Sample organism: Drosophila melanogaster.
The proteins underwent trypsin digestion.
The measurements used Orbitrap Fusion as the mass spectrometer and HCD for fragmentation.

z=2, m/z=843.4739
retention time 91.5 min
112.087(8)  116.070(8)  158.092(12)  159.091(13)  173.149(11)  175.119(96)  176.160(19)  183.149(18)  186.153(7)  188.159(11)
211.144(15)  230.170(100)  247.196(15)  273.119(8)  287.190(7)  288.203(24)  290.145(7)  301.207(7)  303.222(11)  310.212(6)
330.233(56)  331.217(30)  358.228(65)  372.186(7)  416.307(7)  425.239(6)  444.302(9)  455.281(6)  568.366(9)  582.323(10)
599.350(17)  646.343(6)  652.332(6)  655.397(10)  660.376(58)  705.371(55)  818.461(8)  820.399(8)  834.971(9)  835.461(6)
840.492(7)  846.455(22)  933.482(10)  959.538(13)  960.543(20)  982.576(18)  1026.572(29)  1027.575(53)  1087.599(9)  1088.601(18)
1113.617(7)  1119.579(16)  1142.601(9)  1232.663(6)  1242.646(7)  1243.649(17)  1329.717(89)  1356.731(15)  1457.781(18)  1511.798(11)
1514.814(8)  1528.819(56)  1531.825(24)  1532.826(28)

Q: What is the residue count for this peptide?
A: It contains 12 residues.

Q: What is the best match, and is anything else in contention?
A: [TMT6plex]-TITDWLQPIVDR 99%

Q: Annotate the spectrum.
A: y1 +R (175.119), y2 +D (290.145), y5 +PIV (599.350), y7 +LQ (840.492), y8 +W (1026.572), y10 +TD (1242.646), b1 +[TMT6plex]-T (331.217), b2 +I (444.302), b4 +TD (660.376), b5 +W (846.455), b6 +L (959.538), b7 +Q (1087.599), y1-NH3 (158.092), y2-NH3 (273.119), y3-NH3 (372.186), y5-NH3 (582.323), a1 (303.222), a2 (416.307), a5 (818.461), internal-PIV (310.212), internal-PIVD (425.239), R-NH3 immonium (112.087), W immonium (159.091), cleaved tag (230.170)

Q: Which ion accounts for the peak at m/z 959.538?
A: The peak at m/z 959.538 is b6: the first 6 residues (TITDWL), charge 1+.

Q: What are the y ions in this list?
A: y1, y2, y5, y7, y8 and y10.

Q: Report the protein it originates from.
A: Not1, isoform H (Not1, A0A0B4LEZ3), residues 1517 to 1528.